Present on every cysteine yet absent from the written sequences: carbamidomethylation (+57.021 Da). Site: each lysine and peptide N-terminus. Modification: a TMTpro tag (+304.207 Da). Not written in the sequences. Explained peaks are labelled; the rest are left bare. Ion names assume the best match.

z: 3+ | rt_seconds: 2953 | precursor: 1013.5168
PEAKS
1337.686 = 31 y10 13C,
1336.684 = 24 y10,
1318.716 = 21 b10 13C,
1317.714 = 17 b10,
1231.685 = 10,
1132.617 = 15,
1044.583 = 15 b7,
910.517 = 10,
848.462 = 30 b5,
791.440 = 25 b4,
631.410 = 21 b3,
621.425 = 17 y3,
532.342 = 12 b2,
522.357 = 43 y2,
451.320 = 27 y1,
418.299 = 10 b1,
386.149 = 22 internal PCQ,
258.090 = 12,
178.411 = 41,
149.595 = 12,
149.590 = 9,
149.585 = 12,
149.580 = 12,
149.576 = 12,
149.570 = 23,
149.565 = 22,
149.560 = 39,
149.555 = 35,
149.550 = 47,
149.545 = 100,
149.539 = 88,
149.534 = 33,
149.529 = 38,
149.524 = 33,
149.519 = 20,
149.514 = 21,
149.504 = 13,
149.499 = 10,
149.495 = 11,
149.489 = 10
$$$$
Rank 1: INVCGPVSVSPCQPDSGACQVAK
Match confidence: 0.99
Molecular formula: C115[13C]14H214N32[15N]4O41S3
Calculated monoisotopic mass: 3037.5280 Da
Error: +0.2 ppm
Intensity explained: 31%
Protein: Cation-independent mannose-6-phosphate receptor (IGF2R, P11717)
Residues: 661-683
Observed mass: 3037.529 Da
Specificity: one end was not made by the enzyme

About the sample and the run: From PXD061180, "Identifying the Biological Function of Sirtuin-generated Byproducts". The sample originates from Homo sapiens. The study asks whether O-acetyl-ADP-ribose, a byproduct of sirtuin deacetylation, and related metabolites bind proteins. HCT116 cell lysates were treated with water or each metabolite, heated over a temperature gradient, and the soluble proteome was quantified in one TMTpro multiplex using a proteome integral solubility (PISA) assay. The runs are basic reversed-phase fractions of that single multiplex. Recorded for this sample: strain: HCT116; material: cell lysate; extract: soluble fraction after 48-58 °C heat gradient; multiplexed treatments: water control, O-acetyl-ADP-ribose, ADP-ribose, nicotinamide, NAD, AMP (1 mM each). The protease here was trypsin. The fragmentation method was HCD, and the measurements were made on Orbitrap Fusion Lumos.